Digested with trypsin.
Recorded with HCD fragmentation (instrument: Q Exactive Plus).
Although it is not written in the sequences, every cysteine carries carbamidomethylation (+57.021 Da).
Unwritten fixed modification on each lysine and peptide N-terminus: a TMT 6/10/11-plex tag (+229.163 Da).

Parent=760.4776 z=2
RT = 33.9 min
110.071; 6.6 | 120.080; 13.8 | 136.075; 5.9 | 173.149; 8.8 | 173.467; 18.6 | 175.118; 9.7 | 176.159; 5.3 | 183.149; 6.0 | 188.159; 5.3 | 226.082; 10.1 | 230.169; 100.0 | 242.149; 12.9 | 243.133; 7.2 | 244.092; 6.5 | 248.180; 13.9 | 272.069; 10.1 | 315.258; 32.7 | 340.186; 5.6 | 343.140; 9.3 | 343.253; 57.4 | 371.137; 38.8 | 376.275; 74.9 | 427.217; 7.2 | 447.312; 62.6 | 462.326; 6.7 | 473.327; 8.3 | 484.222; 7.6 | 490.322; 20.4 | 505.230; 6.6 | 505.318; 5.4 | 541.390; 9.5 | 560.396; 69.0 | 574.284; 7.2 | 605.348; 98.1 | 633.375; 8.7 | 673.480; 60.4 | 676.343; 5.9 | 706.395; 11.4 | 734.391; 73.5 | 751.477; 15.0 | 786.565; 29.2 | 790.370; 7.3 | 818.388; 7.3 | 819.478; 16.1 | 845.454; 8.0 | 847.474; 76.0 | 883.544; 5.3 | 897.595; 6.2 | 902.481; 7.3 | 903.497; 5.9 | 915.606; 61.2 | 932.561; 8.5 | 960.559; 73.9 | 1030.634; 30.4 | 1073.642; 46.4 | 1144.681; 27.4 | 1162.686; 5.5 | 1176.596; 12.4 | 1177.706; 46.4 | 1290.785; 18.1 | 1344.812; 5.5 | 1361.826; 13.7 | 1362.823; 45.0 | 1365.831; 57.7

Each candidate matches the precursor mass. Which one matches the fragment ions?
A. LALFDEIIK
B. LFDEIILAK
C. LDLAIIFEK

Option B: LFDEIILAK. Matched b and y ions per candidate: 4 for A, 16 for B and 5 for C.

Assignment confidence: high
Annotated peaks:
| m/z | ion |
|---|---|
| 120.080 | immonium F |
| 230.169 | cleaved tag |
| 243.133 | internal EI |
| 315.258 | a1 |
| 343.253 | b1 |
| 376.275 | y1 |
| 447.312 | y2 |
| 462.326 | a2 |
| 490.322 | b2 |
| 505.230 | internal FDEI |
| 560.396 | y3 |
| 605.348 | b3 |
| 673.480 | y4 |
| 706.395 | a4 |
| 734.391 | b4 |
| 751.477 | precursor-H2O 2+ |
| 786.565 | y5 |
| 819.478 | a5 |
| 847.474 | b5 |
| 897.595 | y6-H2O |
| 915.606 | y6 |
| 932.561 | a6 |
| 960.559 | b6 |
| 1030.634 | y7 |
| 1073.642 | b7 |
| 1144.681 | b8 |
| 1177.706 | y8 |